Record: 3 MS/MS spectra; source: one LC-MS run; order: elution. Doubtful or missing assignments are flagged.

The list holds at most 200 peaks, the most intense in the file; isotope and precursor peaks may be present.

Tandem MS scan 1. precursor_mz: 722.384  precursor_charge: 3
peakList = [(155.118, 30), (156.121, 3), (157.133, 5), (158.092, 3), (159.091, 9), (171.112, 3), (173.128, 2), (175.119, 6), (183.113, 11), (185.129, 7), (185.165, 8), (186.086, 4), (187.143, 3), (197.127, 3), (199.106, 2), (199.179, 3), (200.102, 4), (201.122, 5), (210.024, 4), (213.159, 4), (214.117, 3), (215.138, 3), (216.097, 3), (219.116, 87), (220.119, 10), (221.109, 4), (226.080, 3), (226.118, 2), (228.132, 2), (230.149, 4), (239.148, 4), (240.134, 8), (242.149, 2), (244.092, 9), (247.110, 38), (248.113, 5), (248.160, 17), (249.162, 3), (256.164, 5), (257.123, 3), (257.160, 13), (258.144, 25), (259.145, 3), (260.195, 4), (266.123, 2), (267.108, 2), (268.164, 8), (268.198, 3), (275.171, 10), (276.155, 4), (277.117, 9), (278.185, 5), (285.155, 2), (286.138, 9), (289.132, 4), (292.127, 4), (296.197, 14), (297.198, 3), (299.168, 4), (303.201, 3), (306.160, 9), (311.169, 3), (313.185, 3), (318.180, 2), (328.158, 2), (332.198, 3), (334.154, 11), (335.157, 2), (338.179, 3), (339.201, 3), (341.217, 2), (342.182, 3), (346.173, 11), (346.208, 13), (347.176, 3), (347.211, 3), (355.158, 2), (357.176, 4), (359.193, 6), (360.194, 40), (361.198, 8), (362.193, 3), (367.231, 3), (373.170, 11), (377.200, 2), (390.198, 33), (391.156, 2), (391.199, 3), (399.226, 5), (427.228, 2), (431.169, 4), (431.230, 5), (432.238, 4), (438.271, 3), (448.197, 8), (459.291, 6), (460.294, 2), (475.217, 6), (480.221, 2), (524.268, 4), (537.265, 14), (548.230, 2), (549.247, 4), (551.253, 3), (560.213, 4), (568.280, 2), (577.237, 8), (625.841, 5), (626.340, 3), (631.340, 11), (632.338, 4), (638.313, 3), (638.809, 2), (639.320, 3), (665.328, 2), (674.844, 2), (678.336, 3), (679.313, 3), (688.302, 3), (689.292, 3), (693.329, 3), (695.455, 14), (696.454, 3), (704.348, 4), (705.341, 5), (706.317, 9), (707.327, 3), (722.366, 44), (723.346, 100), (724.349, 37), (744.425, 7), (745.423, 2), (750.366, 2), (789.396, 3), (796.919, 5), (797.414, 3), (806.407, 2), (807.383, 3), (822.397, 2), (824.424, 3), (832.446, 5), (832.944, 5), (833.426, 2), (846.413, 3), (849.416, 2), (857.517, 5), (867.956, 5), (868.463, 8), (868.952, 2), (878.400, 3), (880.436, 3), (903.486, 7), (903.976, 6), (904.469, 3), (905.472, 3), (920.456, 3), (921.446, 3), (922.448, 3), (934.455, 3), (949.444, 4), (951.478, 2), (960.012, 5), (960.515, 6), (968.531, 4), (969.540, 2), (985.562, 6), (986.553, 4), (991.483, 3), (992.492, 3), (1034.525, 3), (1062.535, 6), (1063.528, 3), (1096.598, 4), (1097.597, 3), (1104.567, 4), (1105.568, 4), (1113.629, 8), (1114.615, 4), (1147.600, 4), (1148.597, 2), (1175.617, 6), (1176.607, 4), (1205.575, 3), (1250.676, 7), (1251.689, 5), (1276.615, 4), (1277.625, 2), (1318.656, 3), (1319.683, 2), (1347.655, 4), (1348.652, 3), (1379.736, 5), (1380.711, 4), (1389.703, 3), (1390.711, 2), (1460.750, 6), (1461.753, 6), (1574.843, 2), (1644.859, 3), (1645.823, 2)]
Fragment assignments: 275.171 = y2+ | 346.208 = y3+ | 459.291 = y4+ | 230.149 = y4++ | 631.340 = y5+ | 744.425 = y6+ | 857.517 = y7+ | 985.562 = y8+ | 1113.629 = y9+ | 1250.676 = y10+ | 625.841 = y10++ | 1379.736 = y11+ | 796.919 = y14++ | 832.446 = y15++ | 867.956 = y16++ | 903.486 = y17++ | 960.012 = y18++ | 247.110 = b2+ | 360.194 = b3+ | 431.230 = b4+ | 257.160 = y2-H2O+ | 258.144 = y2-NH3+ | 968.531 = y8-NH3+ | 1096.598 = y9-NH3+ | 1461.753 = y12-NH3+ | 1574.843 = y14-H2O+ | 183.113 = b2-CH4SO+ | 296.197 = b3-CH4SO+ | 342.182 = b3-H2O+ | 367.231 = b4-CH4SO+ | 438.271 = b5-CH4SO+ | 1034.525 = b11-H2O+ | 219.116 = a2+ | 332.198 = a3+ | 186.086 = int AGG | 200.102 = int AAG | 214.117 = int AAA | 256.164 = int LAA | 257.123 = int AAGG | 285.155 = int AGGV | 286.138 = int GVE | 313.185 = int LAQ | 357.176 = int D(+57.02)LA | 399.226 = int LLD(+57.02) | 220.119 = a2+ isotope | 248.113 = b2+ isotope | 259.145 = y2-NH3+ isotope | 297.198 = b3-CH4SO+ isotope | 347.211 = y3+ isotope | 361.198 = b3+ isotope | 460.294 = y4+ isotope | 626.340 = y10++ isotope | 632.338 = y5+ isotope | 745.423 = y6+ isotope | 797.414 = y14++ isotope | 832.944 = y15++ isotope | 868.463 = y16++ isotope | 960.515 = y18++ isotope | 969.540 = y8-NH3+ isotope | 1097.597 = y9-NH3+ isotope | 1251.689 = y10+ isotope
Sequences that fit:
1) M(+15.99)VLAAAGGVEHQQLLD(+57.02)LAQK	90%
Chemical formula: C93H157N27O30S | Calculated monoisotopic mass: 2164.1310 Da | Explained intensity: 39% | Backbone bonds with an ion: 15 of 19 | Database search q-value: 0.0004

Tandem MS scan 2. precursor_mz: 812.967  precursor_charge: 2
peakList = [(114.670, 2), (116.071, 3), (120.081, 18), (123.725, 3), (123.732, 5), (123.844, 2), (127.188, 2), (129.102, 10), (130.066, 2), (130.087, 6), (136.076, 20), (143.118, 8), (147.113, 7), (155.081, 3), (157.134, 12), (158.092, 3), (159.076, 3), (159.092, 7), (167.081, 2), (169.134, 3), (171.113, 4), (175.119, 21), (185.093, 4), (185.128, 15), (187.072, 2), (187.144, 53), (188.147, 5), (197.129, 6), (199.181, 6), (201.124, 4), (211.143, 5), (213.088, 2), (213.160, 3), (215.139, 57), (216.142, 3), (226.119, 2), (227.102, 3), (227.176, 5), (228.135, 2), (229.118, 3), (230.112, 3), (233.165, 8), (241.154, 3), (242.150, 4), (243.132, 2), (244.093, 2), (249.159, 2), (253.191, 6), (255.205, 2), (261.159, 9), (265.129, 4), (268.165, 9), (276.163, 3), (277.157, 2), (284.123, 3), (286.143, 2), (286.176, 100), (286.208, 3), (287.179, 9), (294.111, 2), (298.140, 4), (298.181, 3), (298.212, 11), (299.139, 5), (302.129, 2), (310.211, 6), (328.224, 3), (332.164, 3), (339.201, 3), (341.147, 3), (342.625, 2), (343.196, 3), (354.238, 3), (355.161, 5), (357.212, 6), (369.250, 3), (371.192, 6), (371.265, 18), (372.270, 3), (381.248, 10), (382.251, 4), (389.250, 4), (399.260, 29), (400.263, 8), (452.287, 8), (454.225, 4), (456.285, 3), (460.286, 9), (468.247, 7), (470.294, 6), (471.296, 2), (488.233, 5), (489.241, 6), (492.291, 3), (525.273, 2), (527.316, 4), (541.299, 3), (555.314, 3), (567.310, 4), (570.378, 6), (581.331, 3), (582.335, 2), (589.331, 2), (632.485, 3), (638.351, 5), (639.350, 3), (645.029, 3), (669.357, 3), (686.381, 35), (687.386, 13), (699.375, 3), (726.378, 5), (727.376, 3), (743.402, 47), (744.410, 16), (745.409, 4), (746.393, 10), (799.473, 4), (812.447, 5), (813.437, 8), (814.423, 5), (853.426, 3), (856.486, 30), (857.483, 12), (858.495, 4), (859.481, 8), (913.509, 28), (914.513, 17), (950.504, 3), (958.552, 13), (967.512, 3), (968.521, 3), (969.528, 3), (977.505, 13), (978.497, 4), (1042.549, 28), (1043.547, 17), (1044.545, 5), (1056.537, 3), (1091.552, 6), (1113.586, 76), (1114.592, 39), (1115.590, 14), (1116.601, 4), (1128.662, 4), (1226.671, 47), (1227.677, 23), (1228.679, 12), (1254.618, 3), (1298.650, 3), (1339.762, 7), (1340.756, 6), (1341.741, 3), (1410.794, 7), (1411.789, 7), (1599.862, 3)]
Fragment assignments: 175.119 = y1+ | 276.163 = y2+ | 389.250 = y3+ | 460.286 = y4+ | 743.402 = y6+ | 856.486 = y7+ | 913.509 = y8+ | 1042.549 = y9+ | 1113.586 = y10+ | 1226.671 = y11+ | 1339.762 = y12+ | 1410.794 = y13+ | 215.139 = b2+ | 286.176 = b3+ | 399.260 = b4+ | 158.092 = y1-NH3+ | 726.378 = y6-NH3+ | 197.129 = b2-H2O+ | 268.165 = b3-H2O+ | 381.248 = b4-H2O+ | 187.144 = a2+ | 371.265 = a4+ | 143.118 = int GI-CO | 157.134 = int IA-CO | 159.076 = int EG-CO | 171.113 = int GI | 185.128 = int IA | 187.072 = int EG | 199.181 = int II-CO | 211.143 = int IP | 227.176 = int II | 284.123 = int PE(+57.02) | 298.212 = int IAI | 355.161 = int PE(+57.02)A | 369.250 = int AIIA | 371.192 = int E(+57.02)AL | 468.247 = int IPE(+57.02)A | 188.147 = a2+ isotope | 216.142 = b2+ isotope | 287.179 = b3+ isotope | 372.270 = a4+ isotope | 382.251 = b4-H2O+ isotope | 400.263 = b4+ isotope | 727.376 = y6-NH3+ isotope | 744.410 = y6+ isotope | 745.409 = y6+ 2nd isotope | 857.483 = y7+ isotope | 914.513 = y8+ isotope | 1043.547 = y9+ isotope | 1044.545 = y9+ 2nd isotope | 1114.592 = y10+ isotope | 1115.590 = y10+ 2nd isotope | 1116.601 = y10+ 3rd isotope | 1227.677 = y11+ isotope | 1228.679 = y11+ 2nd isotope | 1340.756 = y12+ isotope | 1411.789 = y13+ isotope
Sequences that fit:
1) TIAIIAEGIPE(+57.02)ALTR	70%

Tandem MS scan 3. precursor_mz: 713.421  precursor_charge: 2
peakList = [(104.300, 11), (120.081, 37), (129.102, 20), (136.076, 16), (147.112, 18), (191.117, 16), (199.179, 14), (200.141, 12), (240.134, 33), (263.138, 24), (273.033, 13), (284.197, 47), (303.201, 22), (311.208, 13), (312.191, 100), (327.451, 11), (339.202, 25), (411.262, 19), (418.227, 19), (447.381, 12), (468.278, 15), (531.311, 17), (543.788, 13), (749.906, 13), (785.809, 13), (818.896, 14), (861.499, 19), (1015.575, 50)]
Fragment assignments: 147.112 = y1+ | 303.201 = y3+ | 418.227 = y4+ | 531.311 = y5+ | 1015.575 = y10+ | 312.191 = b3+ | 411.262 = b4+ | 468.278 = b5+ | 129.102 = y1-H2O+ | 284.197 = a3+
Sequences that fit:
1) (+27.99)-LGLVGVNLTLDGVK	90%
Chemical formula: C64H112N16O20 | Calculated monoisotopic mass: 1424.8239 Da | Explained intensity: 51% | Backbone bonds with an ion: 7 of 13 | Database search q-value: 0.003

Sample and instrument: Origin (species): Homo sapiens. Blue-native PAGE of mitochondrial complexes, lanes cut into 60 slices; in-gel reduction, alkylation, trypsin digestion; nano-LC C18 30 min gradient on Q Exactive Plus, data-dependent acquisition, label-free. Sample details: run type: fraction series; strain: 143B osteosarcoma-derived cybrid; genotype: lacking mitochondrial MT-CO1 (Cox1); extract: blue-native gel slice, in-gel tryptic digest; fraction: 31. Peptides were produced with trypsin as the protease. The experiment used HCD for fragmentation.